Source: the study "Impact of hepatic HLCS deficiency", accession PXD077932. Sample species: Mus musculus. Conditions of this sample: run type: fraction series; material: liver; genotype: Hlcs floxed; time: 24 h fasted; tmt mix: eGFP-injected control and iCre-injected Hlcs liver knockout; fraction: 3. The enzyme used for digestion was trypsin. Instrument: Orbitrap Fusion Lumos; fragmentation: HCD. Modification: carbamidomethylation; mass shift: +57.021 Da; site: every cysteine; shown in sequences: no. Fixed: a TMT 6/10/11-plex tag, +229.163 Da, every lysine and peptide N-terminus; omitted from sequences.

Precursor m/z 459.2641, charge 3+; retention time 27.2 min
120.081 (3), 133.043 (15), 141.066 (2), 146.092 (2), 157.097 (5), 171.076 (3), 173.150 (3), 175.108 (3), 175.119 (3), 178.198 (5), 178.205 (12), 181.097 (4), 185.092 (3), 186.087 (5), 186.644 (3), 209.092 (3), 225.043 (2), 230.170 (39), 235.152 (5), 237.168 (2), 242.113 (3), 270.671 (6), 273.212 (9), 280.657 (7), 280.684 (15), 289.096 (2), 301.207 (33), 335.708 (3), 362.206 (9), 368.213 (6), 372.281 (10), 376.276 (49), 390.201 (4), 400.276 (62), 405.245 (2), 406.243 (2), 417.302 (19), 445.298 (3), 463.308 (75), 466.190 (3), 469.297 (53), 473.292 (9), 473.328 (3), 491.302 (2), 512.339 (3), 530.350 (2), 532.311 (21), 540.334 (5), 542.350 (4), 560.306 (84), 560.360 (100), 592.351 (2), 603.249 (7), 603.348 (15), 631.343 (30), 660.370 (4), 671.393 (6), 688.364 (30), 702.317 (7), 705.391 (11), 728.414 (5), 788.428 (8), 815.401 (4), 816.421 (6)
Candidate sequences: {"AVCAGQPSK": "99%"}
Mods: only the fixed ones
Elemental formula: C53[13C]8H104N14[15N]2O17S
Monoisotopic mass: 1374.7695 Da
Residues the ladder does not order: none
Peak labels: y3 (560.36) | b3 (560.31) | y2 (463.31) | b2 (400.28) | y1 (376.28) | cleaved tag (230.17) | b1 (301.21) | b4 (631.34) | b5 (688.36) | a3 (532.31) | Imm-C(cam) (133.04) | y3^2 (280.68) | a4 (603.35) | a2 (372.28) | a1 (273.21) | a6 (788.43) | y4-NH3 (671.39) | b6 (816.42) | internal-PS-CO (157.10) | y5-NH3 (728.41) | internal-GQ (186.09) | y3-H2O (542.35) | a5 (660.37) | y2-H2O (445.30) | y4-H2O^2 (335.71) | internal-PS (185.09) | internal-CAG (289.10)